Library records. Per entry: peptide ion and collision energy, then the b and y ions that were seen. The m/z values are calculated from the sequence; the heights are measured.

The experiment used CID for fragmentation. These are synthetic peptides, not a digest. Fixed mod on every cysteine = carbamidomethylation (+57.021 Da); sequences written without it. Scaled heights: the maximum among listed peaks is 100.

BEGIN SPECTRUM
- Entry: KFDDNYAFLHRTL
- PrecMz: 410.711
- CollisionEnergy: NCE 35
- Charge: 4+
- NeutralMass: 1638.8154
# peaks
[132.102]=1.63 = y(1)
[176.108]=0.05 = y(4)^3
[195.129]=0.47 = y(3)^2
[196.102]=0.12 = b(3)^2
[233.150]=0.64 = y(2)
[253.616]=1.22 = b(4)^2
[262.826]=2.08 = y(6)^3
[263.658]=1.33 = y(4)^2
[276.171]=1.23 = b(2)
[286.505]=1.99 = y(7)^3
[310.637]=8.09 = b(5)^2
[320.200]=6.71 = y(5)^2
[340.859]=11.07 = y(8)^3
[389.251]=1.20 = y(3)
[391.198]=3.04 = b(3)
[392.169]=19.59 = b(6)^2
[393.735]=100.00 = y(6)^2
[417.216]=2.45 = y(10)^3
[417.865]=0.68 = b(10)^3
[427.688]=2.30 = b(7)^2
[429.253]=71.83 = y(7)^2
[455.558]=0.58 = y(11)^3
[469.898]=0.77 = b(11)^3
[501.222]=0.66 = b(8)^2
[503.581]=1.01 = b(12)^3
[504.581]=4.74 = y(12)^3
[506.225]=5.77 = b(4)
[510.785]=37.94 = y(8)^2
[526.310]=1.21 = y(4)
[567.806]=0.93 = y(9)^2
[620.267]=15.65 = b(5)
[625.320]=0.05 = y(10)^2
[626.293]=2.58 = b(10)^2
[639.394]=0.42 = y(5)
[704.344]=0.13 = b(11)^2
[783.331]=1.14 = b(6)
[786.462]=0.05 = y(6)
[854.368]=0.05 = b(7)
[857.499]=0.08 = y(7)
END SPECTRUM

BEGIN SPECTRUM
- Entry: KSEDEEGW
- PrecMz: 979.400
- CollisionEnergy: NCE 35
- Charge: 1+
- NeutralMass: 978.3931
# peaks
[345.177]=6.58 = b(3)
[391.161]=2.82 = y(3)
[460.204]=49.93 = b(4)
[520.204]=2.61 = y(4)
[589.246]=23.56 = b(5)
[635.231]=4.36 = y(5)
[718.289]=100.00 = b(6)
[764.273]=6.09 = y(6)
[775.310]=60.40 = b(7)
[851.305]=21.40 = y(7)
END SPECTRUM

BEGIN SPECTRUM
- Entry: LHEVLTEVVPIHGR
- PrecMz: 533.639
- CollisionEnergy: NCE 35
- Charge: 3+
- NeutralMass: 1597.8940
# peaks
[175.119]=0.62 = y(1)
[185.103]=0.96 = y(3)^2
[190.600]=0.39 = b(3)^2
[232.140]=2.03 = y(2)
[240.134]=0.05 = b(4)^2
[241.645]=0.51 = y(4)^2
[251.150]=8.43 = b(2)
[290.172]=40.04 = y(5)^2
[296.676]=0.18 = b(5)^2
[339.706]=8.16 = y(6)^2
[347.200]=0.46 = b(6)^2
[369.199]=10.85 = y(3)
[380.193]=3.01 = b(3)
[389.240]=2.78 = y(7)^2
[411.721]=6.56 = b(7)^2
[479.261]=1.84 = b(4)
[482.283]=5.12 = y(4)
[510.790]=5.15 = b(9)^2
[579.336]=100.00 = y(5)
[592.345]=2.73 = b(5)
[610.362]=4.17 = y(11)^2
[615.858]=0.27 = b(11)^2
[678.405]=10.81 = y(6)
[684.388]=1.07 = b(12)^2
[693.393]=2.03 = b(6)
[712.898]=0.51 = b(13)^2
[743.412]=0.92 = y(13)^2
[777.473]=3.01 = y(7)
[822.436]=23.90 = b(7)
[906.516]=0.91 = y(8)
[921.504]=37.55 = b(8)
[1007.563]=0.65 = y(9)
[1020.572]=14.70 = b(9)
[1117.625]=0.27 = b(10)
[1120.647]=0.13 = y(10)
[1219.716]=0.01 = y(11)
[1230.709]=0.11 = b(11)
END SPECTRUM

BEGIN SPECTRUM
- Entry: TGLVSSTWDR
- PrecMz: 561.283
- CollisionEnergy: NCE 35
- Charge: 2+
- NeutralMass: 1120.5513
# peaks
[159.076]=0.32 = b(2)
[175.119]=1.01 = y(1)
[272.160]=30.71 = b(3)
[290.146]=2.22 = y(2)
[332.656]=0.01 = y(5)^2
[371.229]=21.61 = b(4)
[376.172]=0.05 = y(6)^2
[425.706]=1.06 = y(7)^2
[458.261]=7.21 = b(5)
[476.225]=7.75 = y(3)
[482.248]=7.48 = y(8)^2
[510.759]=0.96 = y(9)^2
[545.293]=2.66 = b(6)
[577.273]=9.59 = y(4)
[646.341]=2.29 = b(7)
[664.305]=25.00 = y(5)
[751.337]=100.00 = y(6)
[832.420]=1.95 = b(8)
[850.405]=41.55 = y(7)
[947.447]=2.60 = b(9)
[963.489]=3.18 = y(8)
[1020.511]=0.48 = y(9)
END SPECTRUM

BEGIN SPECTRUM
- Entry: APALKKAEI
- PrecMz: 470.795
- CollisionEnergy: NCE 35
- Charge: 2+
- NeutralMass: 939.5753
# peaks
[132.102]=0.01 = y(1)
[169.097]=8.75 = b(2)
[240.134]=6.02 = b(3)
[241.160]=0.72 = b(5)^2
[261.145]=0.66 = y(2)
[294.689]=0.36 = y(5)^2
[305.208]=0.55 = b(6)^2
[332.182]=1.39 = y(3)
[340.726]=0.80 = b(7)^2
[351.231]=1.08 = y(6)^2
[353.218]=5.00 = b(4)
[386.750]=25.22 = y(7)^2
[405.248]=22.07 = b(8)^2
[435.276]=100.00 = y(8)^2
[460.277]=6.49 = y(4)
[481.313]=1.81 = b(5)
[588.372]=16.86 = y(5)
[609.408]=3.26 = b(6)
[680.445]=3.92 = b(7)
[701.456]=17.24 = y(6)
[772.493]=22.81 = y(7)
[809.488]=3.42 = b(8)
[869.545]=1.83 = y(8)
END SPECTRUM

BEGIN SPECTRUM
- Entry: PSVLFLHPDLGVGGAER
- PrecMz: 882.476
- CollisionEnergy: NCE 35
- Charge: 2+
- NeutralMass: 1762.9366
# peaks
[284.160]=2.21 = b(3)
[304.162]=0.41 = y(2)
[375.199]=0.79 = y(3)
[397.245]=2.83 = b(4)
[432.220]=0.24 = y(4)
[437.225]=1.05 = y(9)^2
[446.258]=1.39 = b(8)^2
[489.242]=3.31 = y(5)
[503.771]=1.16 = b(9)^2
[544.313]=4.46 = b(5)
[554.281]=2.21 = y(11)^2
[560.313]=1.71 = b(10)^2
[588.310]=5.96 = y(6)
[588.824]=1.59 = b(11)^2
[610.823]=0.95 = y(12)^2
[638.358]=2.01 = b(12)^2
[645.331]=10.10 = y(7)
[657.397]=3.76 = b(6)
[666.869]=1.28 = b(13)^2
[684.357]=3.11 = y(13)^2
[695.380]=1.68 = b(14)^2
[740.899]=6.92 = y(14)^2
[758.416]=20.85 = y(8)
[790.433]=4.81 = y(15)^2
[794.456]=100.00 = b(7)
[795.420]=8.02 = b(16)^2
[833.949]=3.63 = y(16)^2
[873.442]=66.50 = y(9)
[891.509]=0.21 = b(8)
[970.495]=34.52 = y(10)
[1006.536]=7.23 = b(9)
[1107.554]=21.68 = y(11)
[1119.620]=5.36 = b(10)
[1176.641]=0.72 = b(11)
[1220.638]=9.94 = y(12)
[1275.710]=4.76 = b(12)
[1332.731]=0.63 = b(13)
[1367.707]=5.15 = y(13)
[1389.753]=0.81 = b(14)
[1480.791]=1.43 = y(14)
[1589.832]=1.51 = b(16)
END SPECTRUM